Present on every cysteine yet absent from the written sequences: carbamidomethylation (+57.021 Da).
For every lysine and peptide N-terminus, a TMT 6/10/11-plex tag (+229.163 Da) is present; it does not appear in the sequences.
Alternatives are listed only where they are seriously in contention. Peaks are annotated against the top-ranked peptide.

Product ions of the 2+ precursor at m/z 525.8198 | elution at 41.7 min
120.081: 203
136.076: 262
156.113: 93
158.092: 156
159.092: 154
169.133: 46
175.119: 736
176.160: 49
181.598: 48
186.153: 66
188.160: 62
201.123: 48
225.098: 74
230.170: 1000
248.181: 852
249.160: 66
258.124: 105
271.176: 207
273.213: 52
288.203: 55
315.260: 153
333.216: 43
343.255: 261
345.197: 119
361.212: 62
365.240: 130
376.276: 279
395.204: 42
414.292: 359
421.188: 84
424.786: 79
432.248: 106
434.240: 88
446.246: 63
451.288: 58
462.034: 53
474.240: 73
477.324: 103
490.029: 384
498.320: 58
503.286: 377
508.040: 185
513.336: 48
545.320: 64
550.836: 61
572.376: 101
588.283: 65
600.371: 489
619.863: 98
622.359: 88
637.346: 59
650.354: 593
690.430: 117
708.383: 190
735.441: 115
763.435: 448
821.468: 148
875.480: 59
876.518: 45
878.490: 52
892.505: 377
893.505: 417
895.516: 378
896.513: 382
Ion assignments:
175.119 → y1
288.203 → y2
690.430 → y6
361.212 → b1
432.248 → b2
503.286 → b3
650.354 → b4
763.435 → b5
876.518 → b6
158.092 → y1-NH3
271.176 → y2-NH3
333.216 → a1
622.359 → a4
735.441 → a5
120.081 → imm(F)
230.170 → cleaved tag
Top hit: MAAFILR
Confidence: 95%
Lower-ranked matches: none found
Mods: only the fixed ones | Molecular formula: C46[13C]4H84N11[15N]O10S | Bonds covered: 6 of 6 | Protein match: Beta-glucuronidase (Gusb, P06760) | Location: 613-619 | Organism: Rattus norvegicus | Stretches of unproven order: none

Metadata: Origin (species): Rattus norvegicus. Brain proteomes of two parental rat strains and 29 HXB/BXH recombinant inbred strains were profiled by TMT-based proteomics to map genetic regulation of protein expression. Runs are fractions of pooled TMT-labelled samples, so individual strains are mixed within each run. Conditions of this sample: material: whole brain. The proteins were cleaved with trypsin. Recorded with HCD fragmentation (instrument: Orbitrap Fusion).